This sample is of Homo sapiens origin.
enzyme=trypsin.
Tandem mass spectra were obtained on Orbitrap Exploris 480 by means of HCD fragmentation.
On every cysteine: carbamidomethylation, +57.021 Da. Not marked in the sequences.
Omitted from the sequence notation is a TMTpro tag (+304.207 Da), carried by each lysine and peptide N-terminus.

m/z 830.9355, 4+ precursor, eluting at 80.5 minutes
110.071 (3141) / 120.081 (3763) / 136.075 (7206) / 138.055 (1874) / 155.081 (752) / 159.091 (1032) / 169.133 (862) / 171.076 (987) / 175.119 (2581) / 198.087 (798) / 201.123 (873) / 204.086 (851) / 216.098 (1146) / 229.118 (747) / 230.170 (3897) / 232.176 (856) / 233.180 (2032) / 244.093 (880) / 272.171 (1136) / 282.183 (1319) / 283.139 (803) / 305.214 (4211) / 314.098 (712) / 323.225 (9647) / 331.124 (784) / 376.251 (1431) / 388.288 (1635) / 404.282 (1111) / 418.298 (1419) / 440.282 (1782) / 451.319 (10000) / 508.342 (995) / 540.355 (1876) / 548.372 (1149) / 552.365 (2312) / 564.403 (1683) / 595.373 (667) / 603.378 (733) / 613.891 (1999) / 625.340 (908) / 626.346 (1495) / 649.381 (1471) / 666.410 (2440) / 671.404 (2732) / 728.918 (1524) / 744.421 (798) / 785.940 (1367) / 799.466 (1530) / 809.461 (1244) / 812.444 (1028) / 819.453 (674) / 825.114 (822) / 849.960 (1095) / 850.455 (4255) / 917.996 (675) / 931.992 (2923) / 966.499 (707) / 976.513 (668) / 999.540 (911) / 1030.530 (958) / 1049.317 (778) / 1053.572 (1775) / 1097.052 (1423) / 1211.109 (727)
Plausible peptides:
- LKTQFN[Deamidated]N[Deamidated]NEYSQDLDAYNTK: highly likely, 90%
- LKTQFN[Deamidated]NN[Deamidated]EYSQDLDAYNTK: less likely, 10%
The fragments leave the site open.
Modified residues: deamidation on N6 and deamidation on N7 | Calculated monoisotopic mass: 3319.7030 Da | Intensity explained: 51% | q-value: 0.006 | Source protein: Apolipoprotein B-100 (APOB, P04114) | Taxon: Homo sapiens | Measured neutral mass: 3319.713 Da | Order not fixed by the main ion series: K2-Q4, S11-D13, L14-D15, A16-Y17
Matched peaks (top candidate):
110.071 (3141) unassigned / 120.081 (3763) imm. F / 136.075 (7206) imm. Y / 138.055 (1874) unassigned / 155.081 (752) unassigned / 159.091 (1032) unassigned / 169.133 (862) unassigned / 171.076 (987) unassigned / 175.119 (2581) unassigned / 198.087 (798) internal SQ-18 / 201.123 (873) internal DL-28 / 204.086 (851) unassigned / 216.098 (1146) internal SQ / 229.118 (747) internal DL / 230.170 (3897) unassigned / 232.176 (856) unassigned / 233.180 (2032) unassigned / 244.093 (880) internal NE / 272.171 (1136) unassigned / 282.183 (1319) unassigned / 283.139 (803) unassigned / 305.214 (4211) cleaved tag / 314.098 (712) unassigned / 323.225 (9647) unassigned / 331.124 (784) internal SQD / 376.251 (1431) unassigned / 388.288 (1635) unassigned / 404.282 (1111) unassigned / 418.298 (1419) b(1) / 440.282 (1782) unassigned / 451.319 (10000) y(1) / 508.342 (995) unassigned / 540.355 (1876) b(4)^2 / 548.372 (1149) unassigned / 552.365 (2312) y(2) / 564.403 (1683) unassigned / 595.373 (667) unassigned / 603.378 (733) unassigned / 613.891 (1999) b(5)^2 / 625.340 (908) unassigned / 626.346 (1495) unassigned / 649.381 (1471) y(3)-17 / 666.410 (2440) y(3) / 671.404 (2732) b(6)^2 / 728.918 (1524) b(7)^2 / 744.421 (798) unassigned / 785.940 (1367) b(8)^2 / 799.466 (1530) unassigned / 809.461 (1244) unassigned / 812.444 (1028) y(4)-17 / 819.453 (674) unassigned / 825.114 (822) unassigned / 849.960 (1095) unassigned / 850.455 (4255) b(9)^2 / 917.996 (675) unassigned / 931.992 (2923) b(10)^2 / 966.499 (707) b(11)-18^2 / 976.513 (668) unassigned / 999.540 (911) unassigned / 1030.530 (958) b(12)-18^2 / 1049.317 (778) unassigned / 1053.572 (1775) unassigned / 1097.052 (1423) b(13)^2 / 1211.109 (727) b(15)^2